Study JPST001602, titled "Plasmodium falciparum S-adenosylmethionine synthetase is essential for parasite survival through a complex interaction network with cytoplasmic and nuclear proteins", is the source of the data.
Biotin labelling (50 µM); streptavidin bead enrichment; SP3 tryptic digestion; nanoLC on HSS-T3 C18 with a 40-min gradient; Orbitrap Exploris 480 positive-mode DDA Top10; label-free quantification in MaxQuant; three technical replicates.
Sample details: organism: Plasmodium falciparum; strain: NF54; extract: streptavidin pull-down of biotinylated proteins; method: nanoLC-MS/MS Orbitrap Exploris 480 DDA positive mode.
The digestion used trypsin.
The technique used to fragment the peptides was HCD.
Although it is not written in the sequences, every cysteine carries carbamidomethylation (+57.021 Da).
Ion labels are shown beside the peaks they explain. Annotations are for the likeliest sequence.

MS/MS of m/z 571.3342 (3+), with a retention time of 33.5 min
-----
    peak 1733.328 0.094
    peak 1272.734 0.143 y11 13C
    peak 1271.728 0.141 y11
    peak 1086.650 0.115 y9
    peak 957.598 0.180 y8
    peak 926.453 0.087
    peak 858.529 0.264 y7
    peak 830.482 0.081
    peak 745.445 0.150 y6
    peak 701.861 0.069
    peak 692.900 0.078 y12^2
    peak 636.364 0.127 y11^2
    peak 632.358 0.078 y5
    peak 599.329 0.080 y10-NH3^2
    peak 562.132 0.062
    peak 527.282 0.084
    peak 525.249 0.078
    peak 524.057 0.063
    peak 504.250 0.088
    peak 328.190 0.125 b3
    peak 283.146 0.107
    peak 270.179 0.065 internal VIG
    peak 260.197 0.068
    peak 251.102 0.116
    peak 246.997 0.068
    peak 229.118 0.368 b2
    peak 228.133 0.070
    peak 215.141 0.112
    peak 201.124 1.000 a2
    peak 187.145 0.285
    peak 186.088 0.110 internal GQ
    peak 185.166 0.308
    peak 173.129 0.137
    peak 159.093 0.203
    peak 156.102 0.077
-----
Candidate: DIVIGQEVIIEEVKK, 0.99
Mods: none | Calculated monoisotopic mass: 1710.9768 Da | Backbone bonds with an ion: 8 of 14 | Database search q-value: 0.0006 | Precursor neutral mass: 1710.981 Da | Order not fixed by the main ion series: D1-I2, G5-Q6, E11-K15